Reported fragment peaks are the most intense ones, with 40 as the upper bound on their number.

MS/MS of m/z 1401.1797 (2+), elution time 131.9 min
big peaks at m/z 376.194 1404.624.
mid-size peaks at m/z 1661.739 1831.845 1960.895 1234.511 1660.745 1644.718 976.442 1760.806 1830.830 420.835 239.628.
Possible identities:
* GLTLEQTVEAVQQGIEEGEDLADGSGR 60%
Observed mass: 2800.345 Da
What each peak is: y4 at 376.194; y10 at 976.442; y12 at 1234.511; y14 at 1404.624; y16 at 1660.745; y18 at 1830.830

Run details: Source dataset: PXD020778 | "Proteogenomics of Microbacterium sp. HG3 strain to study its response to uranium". This one is from Microbacterium sp. Recorded for this sample: strain: HG3. Peptides were produced with trypsin as the protease. These spectra were measured on Q Exactive HF.